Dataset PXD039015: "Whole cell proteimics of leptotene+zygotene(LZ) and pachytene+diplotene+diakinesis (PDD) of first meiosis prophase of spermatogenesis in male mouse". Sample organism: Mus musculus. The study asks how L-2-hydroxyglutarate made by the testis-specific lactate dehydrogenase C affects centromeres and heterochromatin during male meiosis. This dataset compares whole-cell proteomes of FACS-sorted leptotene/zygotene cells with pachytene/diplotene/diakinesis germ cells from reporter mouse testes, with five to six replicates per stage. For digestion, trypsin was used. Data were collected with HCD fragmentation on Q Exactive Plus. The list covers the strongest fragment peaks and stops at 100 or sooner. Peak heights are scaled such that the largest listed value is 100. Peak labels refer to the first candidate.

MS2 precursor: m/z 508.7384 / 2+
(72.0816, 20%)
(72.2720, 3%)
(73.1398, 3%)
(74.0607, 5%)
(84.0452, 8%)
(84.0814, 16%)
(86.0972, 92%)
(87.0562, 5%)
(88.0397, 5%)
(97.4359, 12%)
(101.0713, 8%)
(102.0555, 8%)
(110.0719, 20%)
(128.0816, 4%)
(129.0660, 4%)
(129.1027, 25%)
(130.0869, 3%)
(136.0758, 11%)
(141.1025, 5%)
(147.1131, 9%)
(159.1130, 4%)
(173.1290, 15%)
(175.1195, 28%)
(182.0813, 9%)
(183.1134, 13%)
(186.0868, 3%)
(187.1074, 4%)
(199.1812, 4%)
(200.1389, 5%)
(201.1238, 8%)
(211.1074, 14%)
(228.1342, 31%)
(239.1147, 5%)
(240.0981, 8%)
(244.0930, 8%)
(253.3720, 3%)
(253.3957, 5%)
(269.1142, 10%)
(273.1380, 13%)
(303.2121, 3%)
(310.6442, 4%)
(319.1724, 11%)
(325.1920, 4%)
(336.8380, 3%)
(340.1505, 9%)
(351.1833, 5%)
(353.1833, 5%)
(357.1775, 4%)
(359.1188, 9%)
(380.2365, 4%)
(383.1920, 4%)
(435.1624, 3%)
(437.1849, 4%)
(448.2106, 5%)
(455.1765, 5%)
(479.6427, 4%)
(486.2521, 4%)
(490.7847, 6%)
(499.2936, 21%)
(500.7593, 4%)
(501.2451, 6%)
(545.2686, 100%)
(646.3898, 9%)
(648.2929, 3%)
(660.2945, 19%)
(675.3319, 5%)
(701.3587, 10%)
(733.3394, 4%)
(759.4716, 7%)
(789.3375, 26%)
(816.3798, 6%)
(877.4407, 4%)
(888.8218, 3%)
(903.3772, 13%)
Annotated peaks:
84.0452 → Imm-E-H2O
86.0972 → Imm-L/I
87.0562 → Imm-N
88.0397 → Imm-D
102.0555 → Imm-E
175.1195 → y1
200.1389 → a2
211.1074 → b2-NH3
228.1342 → b2
244.0930 → int. NE
273.1380 → y5++
319.1724 → y3
340.1505 → b3-NH3
357.1775 → b3
359.1188 → int. NED
448.2106 → y4
455.1765 → b4-NH3
545.2686 → y5
660.2945 → y6
789.3375 → y7
903.3772 → y8
First choice: LNEDPEGSR, 0.99
Modified residues: none | Elemental formula: C40H65N13O18 | Calculated monoisotopic mass: 1015.4571 Da | Mass error: +5.1 ppm | Matched intensity: 53% | Backbone bonds with an ion: 7 of 8 | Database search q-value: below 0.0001 | Protein: ADP-ribose glycohydrolase OARD1 (Oard1, Q8R5F3) | Location: 5-13 | Measured neutral mass: 1015.462 Da | Residues the ladder does not order: G7-S8